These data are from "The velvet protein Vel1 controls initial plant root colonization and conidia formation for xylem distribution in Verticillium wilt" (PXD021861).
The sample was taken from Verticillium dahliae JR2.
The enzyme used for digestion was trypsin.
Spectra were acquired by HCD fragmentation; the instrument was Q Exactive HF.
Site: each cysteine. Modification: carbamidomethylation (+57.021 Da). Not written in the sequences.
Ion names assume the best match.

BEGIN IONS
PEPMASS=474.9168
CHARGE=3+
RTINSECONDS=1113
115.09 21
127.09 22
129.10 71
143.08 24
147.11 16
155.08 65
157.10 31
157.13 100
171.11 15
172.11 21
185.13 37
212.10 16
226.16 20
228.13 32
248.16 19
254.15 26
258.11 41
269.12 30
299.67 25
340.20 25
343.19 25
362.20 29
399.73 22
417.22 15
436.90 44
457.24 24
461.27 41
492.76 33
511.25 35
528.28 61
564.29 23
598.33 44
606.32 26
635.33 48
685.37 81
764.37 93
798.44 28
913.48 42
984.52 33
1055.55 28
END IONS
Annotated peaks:
115.09,internal-AA-CO
127.09,internal-GP-CO
129.10,y1-H2O
143.08,internal-AA
147.11,y1
155.08,internal-GP
157.10,internal-GV
171.11,internal-VA
212.10,b3
228.13,internal-GVA
248.16,y2
254.15,internal-PGV
258.11,internal-AAD
269.12,b4
299.67,y5++
343.19,y6++
362.20,y3
399.73,y7++
436.90,y13+++
457.24,y8++
461.27,y4
492.76,y9++
511.25,internal-PGVAAD
528.28,y10++
598.33,y5
606.32,y12++
685.37,y6
798.44,y7
913.48,y8
984.52,y9
1055.55,y10
Putative peptide: GGPGVAADISHVNTK
Assignment confidence: 99%
Runners-up: -
Modifications: none
Elemental formula: C60H99N19O21
Intensity explained: 73%
Bond coverage: 13 of 14
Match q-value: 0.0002
Protein: Malate dehydrogenase (BJF96_g5591, A0A2J8CJ05)
Protein positions: 54-68
Protein's organism: Verticillium dahliae
Measured neutral mass: 1421.729 Da